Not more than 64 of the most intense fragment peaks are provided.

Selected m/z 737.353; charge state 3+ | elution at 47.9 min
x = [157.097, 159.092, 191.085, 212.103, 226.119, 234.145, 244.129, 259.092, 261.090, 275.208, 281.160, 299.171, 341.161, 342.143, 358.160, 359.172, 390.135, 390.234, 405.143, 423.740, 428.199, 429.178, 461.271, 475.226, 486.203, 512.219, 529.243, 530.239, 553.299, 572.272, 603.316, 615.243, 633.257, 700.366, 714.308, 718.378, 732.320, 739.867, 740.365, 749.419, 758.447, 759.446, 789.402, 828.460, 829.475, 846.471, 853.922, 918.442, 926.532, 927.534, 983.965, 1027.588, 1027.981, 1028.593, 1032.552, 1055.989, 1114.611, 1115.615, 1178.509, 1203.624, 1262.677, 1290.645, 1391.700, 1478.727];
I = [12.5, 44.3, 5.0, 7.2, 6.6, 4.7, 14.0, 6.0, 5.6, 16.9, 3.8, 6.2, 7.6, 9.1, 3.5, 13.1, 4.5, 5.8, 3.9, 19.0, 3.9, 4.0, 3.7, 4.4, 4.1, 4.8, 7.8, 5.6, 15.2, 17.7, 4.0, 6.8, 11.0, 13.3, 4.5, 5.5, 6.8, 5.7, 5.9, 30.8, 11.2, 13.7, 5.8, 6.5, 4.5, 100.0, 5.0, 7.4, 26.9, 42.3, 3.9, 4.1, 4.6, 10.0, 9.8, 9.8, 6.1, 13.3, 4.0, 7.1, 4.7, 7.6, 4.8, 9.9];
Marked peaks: y2 +KK = 275.208, y3 +D = 390.234, y4 +Y = 553.299, y6 +PV = 749.419, y7 +P = 846.471, y7++ = 423.740, y8 +W = 1032.552, y10 +GN = 1203.624, y11 +S = 1290.645, y12 +T = 1391.700, y13 +S = 1478.727, y13++ = 739.867, y14++ +V = 789.402, y15++ +E = 853.922, y16++ +E = 918.442, y17++ +M = 983.965, y19++ +GS = 1055.989, b2 +VG = 157.097, b3 +S = 244.129, b6 +MEE = 633.257, b7 +V = 732.320, b12 = 1178.509, y7-H2O = 828.460, b3-H2O = 226.119, b5-H2O = 486.203, b6-H2O = 615.243, b7-H2O = 714.308, internal EE = 259.092, internal ME = 261.090, internal EEV = 358.160, internal MEE = 390.135, internal GSME = 405.143, internal PPVYD = 572.272, internal PVYDK = 603.316, internal PPVYDK = 700.366, imm W = 159.092, y13++ isotope = 740.365
Suggested sequence: VGSMEEVSTSGNWPPVYDKK (almost certain)
Matched intensity: 65% | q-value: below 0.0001 | Order taken from the database: G11-N12, P15-V16

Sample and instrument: The specimen is from Maribacter sp. MAR_2009_72. Experimental condition: strain: MAR_2009_72 (DSM 29384); material: cells; medium: HaHa_100V with 0.3 g/L casamino acids; treatment: galactose; dose: 2 g/L; time: harvest at OD600 0.25. Cleaved with trypsin. Instrument: Q Exactive HF (fragmentation by HCD).